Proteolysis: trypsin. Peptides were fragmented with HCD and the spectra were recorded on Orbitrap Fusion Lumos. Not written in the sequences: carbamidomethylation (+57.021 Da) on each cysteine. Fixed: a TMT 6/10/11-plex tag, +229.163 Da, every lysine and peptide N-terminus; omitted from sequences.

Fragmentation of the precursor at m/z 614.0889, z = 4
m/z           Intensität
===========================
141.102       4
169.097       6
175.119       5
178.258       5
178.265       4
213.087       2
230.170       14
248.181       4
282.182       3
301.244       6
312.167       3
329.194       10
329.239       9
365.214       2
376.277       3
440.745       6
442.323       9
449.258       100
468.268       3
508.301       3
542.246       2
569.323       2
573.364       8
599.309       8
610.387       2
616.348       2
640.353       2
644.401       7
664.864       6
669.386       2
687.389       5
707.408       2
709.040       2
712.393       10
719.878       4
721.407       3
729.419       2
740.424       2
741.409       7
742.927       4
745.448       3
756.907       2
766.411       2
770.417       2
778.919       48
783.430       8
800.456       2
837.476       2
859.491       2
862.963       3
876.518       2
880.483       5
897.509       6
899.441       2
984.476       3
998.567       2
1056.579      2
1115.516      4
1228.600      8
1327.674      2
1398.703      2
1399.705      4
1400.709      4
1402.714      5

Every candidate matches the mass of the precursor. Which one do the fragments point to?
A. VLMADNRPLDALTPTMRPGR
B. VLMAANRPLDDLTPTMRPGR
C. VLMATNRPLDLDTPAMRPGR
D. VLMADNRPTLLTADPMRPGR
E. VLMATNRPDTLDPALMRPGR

E, which is VLMATNRPDTLDPALMRPGR.

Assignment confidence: 0.99
Explained peaks: 141.102 = int(PA-28); 169.097 = int(PA); 175.119 = y1; 213.087 = int(PD); 230.170 = whole tag; 282.182 = int(PAL); 301.244 = a1; 312.167 = y3-17; 329.194 = y3; 329.239 = b1; 365.214 = y6^2; 440.745 = y8-17^2; 442.323 = b2; 449.258 = y8^2; 468.268 = y4-17; 508.301 = b7^2; 542.246 = int(PDTLD); 569.323 = int(PALMR); 573.364 = b3; 599.309 = y5-17; 644.401 = b4; 664.864 = b10^2; 712.393 = y6-17; 719.878 = y13^2; 721.407 = b11^2; 729.419 = y6; 741.409 = b18^3; 745.448 = b5; 778.919 = b12^2; 783.430 = y7-17; 800.456 = y7; 859.491 = b6; 862.963 = b14^2; 880.483 = y8-17; 897.509 = y8; 998.567 = b7-17